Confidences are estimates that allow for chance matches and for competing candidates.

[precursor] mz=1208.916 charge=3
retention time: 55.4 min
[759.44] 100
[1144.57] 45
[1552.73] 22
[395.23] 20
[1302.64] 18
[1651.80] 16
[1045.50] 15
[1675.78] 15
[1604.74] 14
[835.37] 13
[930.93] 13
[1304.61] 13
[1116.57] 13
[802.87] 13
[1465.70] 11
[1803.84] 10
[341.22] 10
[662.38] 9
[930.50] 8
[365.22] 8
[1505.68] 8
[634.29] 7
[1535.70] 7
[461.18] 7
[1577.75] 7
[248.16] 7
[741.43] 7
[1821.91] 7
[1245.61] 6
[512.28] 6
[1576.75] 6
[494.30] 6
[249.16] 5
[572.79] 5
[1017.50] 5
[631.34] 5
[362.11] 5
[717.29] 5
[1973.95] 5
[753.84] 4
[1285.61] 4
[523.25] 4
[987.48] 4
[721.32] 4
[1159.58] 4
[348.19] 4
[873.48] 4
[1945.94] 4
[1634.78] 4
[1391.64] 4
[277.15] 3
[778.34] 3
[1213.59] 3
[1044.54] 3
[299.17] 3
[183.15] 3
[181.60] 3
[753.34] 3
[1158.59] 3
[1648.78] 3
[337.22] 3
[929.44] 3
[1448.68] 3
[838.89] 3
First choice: SAFRGDSGGPLVC(+57.02)SNVAQGIVSYGSNNGNPPAVFTK (near certain)
Intensity explained: 91%
Cleavages seen: 27 of 35
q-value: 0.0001
Species: Mus musculus
Residues whose order the peaks leave open: S1-D6, P10-L11, P31-A32, T35-K36
Fragment assignments: 248.16 = y2; 299.17 = int VAQ; 348.19 = int VFT; 362.11 = int C(+57.02)SN; 365.22 = int PPAV; 395.23 = y3; 461.18 = int VC(+57.02)SN; 494.30 = y4; 512.28 = int PPAVF; 523.25 = b11++; 572.79 = b12++; 634.29 = b6; 662.38 = y6; 721.32 = b7; 741.43 = y7-H2O; 753.34 = b15++; 753.84 = b15++ 13C; 759.44 = y7; 778.34 = b8; 802.87 = b16++; 835.37 = b9; 873.48 = y8; 930.50 = y9; 930.93 = b19++; 987.48 = b20++; 1017.50 = a11; 1044.54 = y10; 1045.50 = b11; 1116.57 = a12; 1144.57 = b12; 1158.59 = y11; 1245.61 = y12; 1285.61 = y13-NH3; 1302.64 = y13; 1304.61 = b13; 1391.64 = b14; 1448.68 = y14-NH3; 1465.70 = y14; 1505.68 = b15; 1535.70 = y15-NH3; 1552.73 = y15; 1576.75 = a16; 1577.75 = a16 13C; 1604.74 = b16; 1634.78 = y16-NH3; 1651.80 = y16; 1675.78 = b17; 1803.84 = b18; 1821.91 = y18; 1945.94 = a20; 1973.95 = b20

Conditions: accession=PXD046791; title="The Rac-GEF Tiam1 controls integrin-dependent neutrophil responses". This one is from Mus musculus. The sample: material: neutrophils; treatment: fMLP; bait GST-Rac1-G15A; extract: GST-Rac1-G15A pull-down, high-pH reversed-phase fractions. Digestion enzyme: trypsin. Tandem mass spectra were obtained on Orbitrap Fusion Lumos by means of HCD fragmentation.